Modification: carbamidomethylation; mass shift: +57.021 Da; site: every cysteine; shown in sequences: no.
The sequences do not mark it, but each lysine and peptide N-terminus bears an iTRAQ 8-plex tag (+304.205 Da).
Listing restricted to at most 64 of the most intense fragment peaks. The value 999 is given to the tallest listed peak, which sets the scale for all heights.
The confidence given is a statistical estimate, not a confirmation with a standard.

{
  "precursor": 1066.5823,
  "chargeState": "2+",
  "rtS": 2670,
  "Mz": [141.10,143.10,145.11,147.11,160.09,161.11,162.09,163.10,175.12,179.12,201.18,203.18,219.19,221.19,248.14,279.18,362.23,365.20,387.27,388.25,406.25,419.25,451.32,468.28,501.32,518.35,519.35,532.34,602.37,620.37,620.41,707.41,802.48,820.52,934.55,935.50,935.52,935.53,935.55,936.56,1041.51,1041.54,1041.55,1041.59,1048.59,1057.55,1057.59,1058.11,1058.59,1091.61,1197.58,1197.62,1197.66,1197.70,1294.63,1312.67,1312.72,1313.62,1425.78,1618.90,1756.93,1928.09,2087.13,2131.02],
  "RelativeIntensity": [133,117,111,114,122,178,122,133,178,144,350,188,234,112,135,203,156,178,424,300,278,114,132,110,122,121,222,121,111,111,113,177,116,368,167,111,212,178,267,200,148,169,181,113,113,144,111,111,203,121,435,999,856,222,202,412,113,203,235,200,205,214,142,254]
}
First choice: TLTSLN[+0.9840]GVTAYGFDLVR
Estimated probability: 0.65
Precursor neutral mass: 2131.150 Da
Labelled peaks: 175.12 -> y1, 387.27 -> y3, 501.32 -> b2-H2O, 519.35 -> b2, 602.37 -> b3-H2O, 820.52 -> b5, 935.53 -> b6, 1041.54 -> y9, 1057.59 -> p-H2O²⁺, 1091.61 -> b8, 1197.62 -> y11, 1294.63 -> y12-H2O, 1312.67 -> y12

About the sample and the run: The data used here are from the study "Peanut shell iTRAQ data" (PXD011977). The sample comes from Arachis hypogaea. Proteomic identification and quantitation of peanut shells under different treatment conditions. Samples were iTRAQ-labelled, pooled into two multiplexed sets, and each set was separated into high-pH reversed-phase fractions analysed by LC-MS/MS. Conditions of this sample: run type: fraction series; material: shell; extract: high-pH reversed-phase peptide fraction; itraq channels: mixed treatment conditions. The proteins were cleaved with trypsin. These spectra were measured on TripleTOF 5600.